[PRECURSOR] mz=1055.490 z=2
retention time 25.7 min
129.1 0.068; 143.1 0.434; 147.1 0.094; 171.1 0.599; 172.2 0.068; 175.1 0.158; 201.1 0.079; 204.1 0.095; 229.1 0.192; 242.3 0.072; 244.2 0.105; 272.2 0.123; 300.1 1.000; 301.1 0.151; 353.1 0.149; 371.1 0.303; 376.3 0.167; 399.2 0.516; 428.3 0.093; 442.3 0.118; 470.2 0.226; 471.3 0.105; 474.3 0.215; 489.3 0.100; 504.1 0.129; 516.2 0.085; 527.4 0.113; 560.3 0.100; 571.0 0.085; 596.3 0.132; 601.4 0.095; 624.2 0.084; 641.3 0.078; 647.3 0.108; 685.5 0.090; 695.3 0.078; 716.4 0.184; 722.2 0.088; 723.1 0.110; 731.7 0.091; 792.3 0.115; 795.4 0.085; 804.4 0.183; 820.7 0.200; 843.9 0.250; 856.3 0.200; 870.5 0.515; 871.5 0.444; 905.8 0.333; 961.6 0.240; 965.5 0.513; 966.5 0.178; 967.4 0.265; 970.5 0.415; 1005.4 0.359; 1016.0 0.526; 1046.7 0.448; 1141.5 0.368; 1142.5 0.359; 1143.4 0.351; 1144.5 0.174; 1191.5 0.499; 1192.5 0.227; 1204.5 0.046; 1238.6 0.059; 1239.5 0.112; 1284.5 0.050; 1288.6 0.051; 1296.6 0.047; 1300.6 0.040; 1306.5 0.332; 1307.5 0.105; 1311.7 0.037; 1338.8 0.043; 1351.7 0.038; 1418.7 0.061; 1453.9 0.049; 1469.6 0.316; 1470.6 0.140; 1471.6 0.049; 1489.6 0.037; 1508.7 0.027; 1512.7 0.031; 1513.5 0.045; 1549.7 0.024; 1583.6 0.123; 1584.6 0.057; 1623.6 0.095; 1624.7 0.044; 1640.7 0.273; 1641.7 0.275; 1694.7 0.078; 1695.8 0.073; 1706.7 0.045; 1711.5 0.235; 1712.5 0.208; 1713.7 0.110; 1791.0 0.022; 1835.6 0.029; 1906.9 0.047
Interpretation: AVEVAGNYDGESSDELRNGK
ID confidence: 99%
Formula: C86H136N26O36
Source protein: Serine-protein kinase ATM (ATM, Q13315)
Position in protein: 2364-2383
Fragment assignments: 147.1 (y1), 204.1 (y2), 474.3 (y4), 716.4 (y6), 1005.4 (y9), 1191.5 (y11), 596.3 (y11++), 1306.5 (y12), 1469.6 (y13), 1583.6 (y14), 792.3 (y14++), 1640.7 (y15), 820.7 (y15++), 856.3 (y16++), 905.8 (y17++), 970.5 (y18++), 171.1 (b2), 300.1 (b3), 399.2 (b4), 470.2 (b5), 527.4 (b6), 641.3 (b7), 804.4 (b8), 1906.9 (b18), 129.1 (y1-H2O), 1288.6 (y12-H2O), 1623.6 (y15-NH3), 1694.7 (y16-NH3), 961.6 (y18-H2O++), 624.2 (b7-NH3), 143.1 (a2), 272.2 (a3), 371.1 (a4), 442.3 (a5), 1046.7 (precursor-H2O++), 1307.5 (y12 iso1), 1470.6 (y13 iso1), 1584.6 (y14 iso1), 1624.7 (y15-NH3 iso1), 1641.7 (y15 iso1), 1695.8 (y16-NH3 iso1)

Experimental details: Sample origin: Homo sapiens. The sample: strain: HEK; material: cell lysate; extract: GFP-Trap immunoprecipitation, on-bead trypsin/LysC digest; time: 2 days after transfection. The proteins had been digested by trypsin. How were the spectra acquired? On Orbitrap Fusion, using HCD. Fragment tolerance: 0.5 m/z.